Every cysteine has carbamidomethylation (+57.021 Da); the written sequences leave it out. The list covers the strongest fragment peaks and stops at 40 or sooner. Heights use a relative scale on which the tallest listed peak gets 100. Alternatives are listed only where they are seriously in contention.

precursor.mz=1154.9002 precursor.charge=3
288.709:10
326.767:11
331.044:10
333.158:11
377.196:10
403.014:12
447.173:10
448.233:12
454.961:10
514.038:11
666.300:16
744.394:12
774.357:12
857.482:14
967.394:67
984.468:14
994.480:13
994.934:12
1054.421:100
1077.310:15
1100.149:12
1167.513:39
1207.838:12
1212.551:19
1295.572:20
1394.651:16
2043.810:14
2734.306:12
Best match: IQGIGAGFIPGNADTSLLDEVVQISGEDSMAMAR
Estimated probability: 90%
Close rivals: none in contention
Chemical formula: C147H240N40O52S2
Calculated mass: 3461.6807 Da
Error: -0.5 ppm
Intensity explained: 62%
Taxon: Phaeodactylum tricornutum
Precursor neutral mass: 3461.679 Da
Residues whose order the peaks leave open: I1-F8, P10-V21, G26-D28, S29-M30, M32-R34
Explained peaks:
- 377.196: y3
- 448.233: y4
- 666.300: y6
- 967.394: y9
- 1054.421: y10
- 1167.513: y11
- 1295.572: y12
- 1394.651: y13
- 744.394: b8
- 857.482: b9
- 447.173: y8-NH3^2
- 333.158: int GAGF

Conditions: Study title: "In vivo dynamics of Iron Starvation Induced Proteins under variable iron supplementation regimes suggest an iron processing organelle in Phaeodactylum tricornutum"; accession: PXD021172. The sample was taken from Phaeodactylum tricornutum. The sample: material: cells. Protease for the digest: trypsin. Instrument | Q Exactive Plus.